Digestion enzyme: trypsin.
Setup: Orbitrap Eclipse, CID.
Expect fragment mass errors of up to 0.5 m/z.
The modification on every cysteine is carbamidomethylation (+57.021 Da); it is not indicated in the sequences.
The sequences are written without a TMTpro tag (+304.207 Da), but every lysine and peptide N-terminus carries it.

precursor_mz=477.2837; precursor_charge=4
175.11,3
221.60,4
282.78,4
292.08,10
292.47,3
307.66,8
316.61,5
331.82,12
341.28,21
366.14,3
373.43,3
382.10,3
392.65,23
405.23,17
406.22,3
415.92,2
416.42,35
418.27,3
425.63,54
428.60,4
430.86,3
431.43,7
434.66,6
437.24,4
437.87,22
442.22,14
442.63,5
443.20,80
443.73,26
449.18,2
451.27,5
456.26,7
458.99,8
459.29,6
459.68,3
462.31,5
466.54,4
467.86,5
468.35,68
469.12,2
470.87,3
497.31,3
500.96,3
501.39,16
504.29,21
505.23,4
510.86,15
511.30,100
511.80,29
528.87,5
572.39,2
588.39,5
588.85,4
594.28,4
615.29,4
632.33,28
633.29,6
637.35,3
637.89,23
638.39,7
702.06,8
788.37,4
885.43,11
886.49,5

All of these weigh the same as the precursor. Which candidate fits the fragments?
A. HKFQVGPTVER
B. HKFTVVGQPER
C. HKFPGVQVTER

C, HKFPGVQVTER. Ion types: b and y; matched: 12 for A, 12 for B and 23 for C.

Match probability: 99%
Peak labels: 175.11 = y1+, 405.23 = y3+, 504.29 = y4+, 632.33 = y5+, 788.37 = y7+, 885.43 = y8+, 443.20 = y8++, 442.22 = b1+, 437.87 = b2++, 511.30 = b3++, 588.39 = b5++, 392.65 = b5+++, 637.89 = b6++, 425.63 = b6+++, 702.06 = b7++, 468.35 = b7+++, 501.39 = b8+++, 307.66 = y5-H2O++, 406.22 = y3+ M+1, 505.23 = y4+ M+1, 633.29 = y5+ M+1, 886.49 = y8+ M+1